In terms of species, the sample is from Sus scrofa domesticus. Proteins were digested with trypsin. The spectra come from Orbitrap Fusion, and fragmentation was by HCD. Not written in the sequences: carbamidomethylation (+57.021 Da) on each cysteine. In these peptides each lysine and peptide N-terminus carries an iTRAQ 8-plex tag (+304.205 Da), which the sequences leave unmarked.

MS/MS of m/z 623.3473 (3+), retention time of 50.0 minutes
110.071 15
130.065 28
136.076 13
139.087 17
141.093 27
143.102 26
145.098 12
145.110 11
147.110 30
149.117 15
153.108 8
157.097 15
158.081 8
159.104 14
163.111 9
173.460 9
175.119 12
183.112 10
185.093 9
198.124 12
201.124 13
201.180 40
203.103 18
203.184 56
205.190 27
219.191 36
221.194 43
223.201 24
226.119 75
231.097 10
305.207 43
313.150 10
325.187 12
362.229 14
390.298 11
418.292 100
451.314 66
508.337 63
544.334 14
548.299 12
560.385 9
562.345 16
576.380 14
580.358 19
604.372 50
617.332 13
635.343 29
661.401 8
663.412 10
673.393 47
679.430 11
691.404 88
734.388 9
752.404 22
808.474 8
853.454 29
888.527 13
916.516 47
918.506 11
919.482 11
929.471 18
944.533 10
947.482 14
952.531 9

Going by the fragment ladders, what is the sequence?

The neutral mass is 1867.020 Da for the 3+ precursor at m/z 623.3473.

Series: y; read from: C-terminus; start: water plus a proton (19.018):
y1 451.314: +432.296 = K(+304.21)
y2 508.337: +57.023 = G
y4 752.404: +244.067 = a gap that could be D + E
y5 853.454: +101.050 = T
y6 952.531: +99.077 = V
The whole peptide (MH+) lies 915.50 above the last y ion, matching a stretch of undetermined residues

b ions read from the N-terminal end; the starting point is a proton (1.007):
b1 418.292: +417.285 = L/I with the terminal +304.21
b2 604.372: +186.080 = W
b3 691.404: +87.032 = S
b5 916.516: +225.112 = a gap that could be P + Q

Sequence with mass gaps: LWS[gap 225.112]VT[gap 244.067]GK. L = Leu or Ile.

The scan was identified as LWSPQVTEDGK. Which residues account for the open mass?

The gap of 225.112 is PQ, calculated 225.111.
The gap of 244.067 is ED, calculated 244.070.
Whole peptide: calculated 1867.030 Da, measured 1867.020.

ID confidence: high
Annotated peaks:
- b1, 418.29
- b3, 691.40
- y1, 451.31
- y2, 508.34
- b2, 604.37
- b3-H2O, 673.39
- b5, 916.52
- y5, 853.45
- y4, 752.40
- a2, 576.38
- internal-PQV, 325.19
- a1, 390.30
- a3, 663.41
- internal-SPQ, 313.15
- y6, 952.53
- y4-H2O, 734.39